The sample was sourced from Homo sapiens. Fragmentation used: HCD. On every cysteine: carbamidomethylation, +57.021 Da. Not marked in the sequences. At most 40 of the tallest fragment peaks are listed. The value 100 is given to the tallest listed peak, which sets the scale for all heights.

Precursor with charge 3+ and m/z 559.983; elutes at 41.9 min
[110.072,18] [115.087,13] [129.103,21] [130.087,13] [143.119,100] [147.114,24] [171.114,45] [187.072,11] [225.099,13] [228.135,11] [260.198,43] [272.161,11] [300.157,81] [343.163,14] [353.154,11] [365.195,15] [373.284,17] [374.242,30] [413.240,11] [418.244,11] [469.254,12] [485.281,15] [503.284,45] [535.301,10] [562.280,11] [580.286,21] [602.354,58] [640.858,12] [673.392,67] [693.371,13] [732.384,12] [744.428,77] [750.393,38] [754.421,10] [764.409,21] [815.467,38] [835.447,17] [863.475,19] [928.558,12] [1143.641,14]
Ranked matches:
1. AVVQHSQLAAAVENLK [0.99]
Molecular formula: C73H124N22O23; Intensity explained: 81%; Cleavages seen: 12 of 15; Protein match: Exocyst complex component 3 (EXOC3, O60645); Location: 102-117; Measured neutral mass: 1676.927 Da; Order not fixed by the main ion series: A1-V2, V3-Q4, S6-Q7
Assignments: immonium H = 110.072 | y(1)-H2O = 129.103 | y(1)-NH3 = 130.087 | a(2) = 143.119 | y(1) = 147.114 | b(2) = 171.114 | internal HS = 225.099 | internal VQ = 228.135 | y(2) = 260.198 | internal AVE = 300.157 | internal VEN = 343.163 | internal VQH = 365.195 | y(3) = 374.242 | y(4) = 503.284 | b(5) = 535.301 | y(5) = 602.354 | y(12)++ = 640.858 | y(6) = 673.392 | b(7)-H2O = 732.384 | y(7) = 744.428 | b(7) = 750.393 | y(14)++ = 754.421 | y(8) = 815.467 | b(8) = 863.475 | y(9) = 928.558 | y(11) = 1143.641